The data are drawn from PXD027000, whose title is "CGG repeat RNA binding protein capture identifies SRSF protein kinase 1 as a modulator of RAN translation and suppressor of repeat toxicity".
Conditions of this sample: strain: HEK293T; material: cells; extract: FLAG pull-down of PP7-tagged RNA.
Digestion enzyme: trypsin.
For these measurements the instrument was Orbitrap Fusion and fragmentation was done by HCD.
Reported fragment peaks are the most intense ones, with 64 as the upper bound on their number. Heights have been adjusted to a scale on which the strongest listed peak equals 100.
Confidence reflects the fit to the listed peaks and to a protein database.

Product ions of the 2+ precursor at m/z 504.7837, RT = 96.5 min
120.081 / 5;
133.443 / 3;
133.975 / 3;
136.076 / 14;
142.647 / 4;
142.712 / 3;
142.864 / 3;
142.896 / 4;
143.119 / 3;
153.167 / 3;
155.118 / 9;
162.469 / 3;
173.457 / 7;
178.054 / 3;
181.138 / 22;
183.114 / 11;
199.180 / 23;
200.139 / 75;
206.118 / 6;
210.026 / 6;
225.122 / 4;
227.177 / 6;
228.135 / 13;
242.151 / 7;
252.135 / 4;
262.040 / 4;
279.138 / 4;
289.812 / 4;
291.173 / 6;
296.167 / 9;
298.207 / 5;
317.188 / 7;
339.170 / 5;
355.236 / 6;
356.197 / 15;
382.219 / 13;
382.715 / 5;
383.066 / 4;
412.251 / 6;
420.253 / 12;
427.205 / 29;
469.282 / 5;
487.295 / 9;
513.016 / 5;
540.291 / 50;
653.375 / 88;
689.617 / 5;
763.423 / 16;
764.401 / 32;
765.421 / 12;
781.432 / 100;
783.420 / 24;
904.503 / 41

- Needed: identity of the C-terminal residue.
  R, that is, arginine.

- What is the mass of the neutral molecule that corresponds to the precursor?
  Neutral mass = 2 × (m/z − 1.00728) = 1007.553 Da.

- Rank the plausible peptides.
  NLQLLMDR[+6.0201] (0.99)

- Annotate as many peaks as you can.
  y1 = 181.138; internal-LL-CO = 199.180; a2 = 200.139; internal-LL = 227.177; b2 = 228.135; internal-LQ = 242.151; y2-NH3 = 279.138; y2 = 296.167; b3-NH3 = 339.170; internal-LQL = 355.236; b3 = 356.197; y6-H2O²⁺ = 382.219; y3 = 427.205; b4 = 469.282; y4 = 540.291; y5 = 653.375; y6-H2O = 763.423; y6-NH3 = 764.401; y6 = 781.432

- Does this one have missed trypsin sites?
  No.

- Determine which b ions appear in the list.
  b2, b3 and b4.